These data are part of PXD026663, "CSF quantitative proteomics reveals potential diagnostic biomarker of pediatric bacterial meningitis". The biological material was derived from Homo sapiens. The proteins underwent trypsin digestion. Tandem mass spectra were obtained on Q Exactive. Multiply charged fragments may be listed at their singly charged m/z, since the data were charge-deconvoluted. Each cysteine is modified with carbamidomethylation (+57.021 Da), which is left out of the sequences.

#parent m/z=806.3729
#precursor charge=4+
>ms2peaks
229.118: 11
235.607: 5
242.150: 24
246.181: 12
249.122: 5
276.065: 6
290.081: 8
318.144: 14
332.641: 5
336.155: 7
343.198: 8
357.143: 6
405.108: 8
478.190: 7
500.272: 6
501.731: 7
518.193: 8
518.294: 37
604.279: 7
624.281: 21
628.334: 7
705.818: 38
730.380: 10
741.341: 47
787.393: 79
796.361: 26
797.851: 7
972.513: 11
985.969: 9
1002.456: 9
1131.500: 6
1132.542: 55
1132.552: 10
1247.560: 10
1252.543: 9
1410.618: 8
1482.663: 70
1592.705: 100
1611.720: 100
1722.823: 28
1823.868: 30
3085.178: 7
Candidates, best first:
1. LDCELQKDYSFTIQAYDCGKGPDGTNVK [0.99]
Modifications: only the fixed ones | Molecular formula: C138H212N36O49S2 | Monoisotopic mass: 3221.4645 Da | Explained intensity: 81% | From protein: Calsyntenin-1 (CLSTN1, O94985) | Observed mass: 3221.462 Da | Stretches of unproven order: L1-D2, C3-E4, L5-D8, Y9-S10, I13-Q14, G19-K20, P22-D23, G24-N26, V27-K28
Ion assignments:
246.181: y(2) +VK
518.294: y(5) +GTN
730.380: y(7) +PD
787.393: y(8) +G
972.513: y(10) +GK
1132.542: y(11) +C
1247.560: y(12) +D
624.281: y(12)²⁺
1410.618: y(13) +Y
705.818: y(13)²⁺
741.341: y(14)²⁺ +A
1722.823: y(16) +IQ
1823.868: y(17) +T
985.969: y(18)²⁺ +F
229.118: b(2) +LD
518.193: b(4) +CE
1002.456: b(8)
501.731: b(8)²⁺
1252.543: b(10) +YS
343.198: y(3)-NH3
1592.705: y(15)-NH3
796.361: y(15)-H2O²⁺
1482.663: b(12)-H2O
242.150: int LQ
249.122: int FT
276.065: int DC
290.081: int CE
318.144: int SFT-H2O
336.155: int SFT
405.108: int DCE
478.190: int QAYD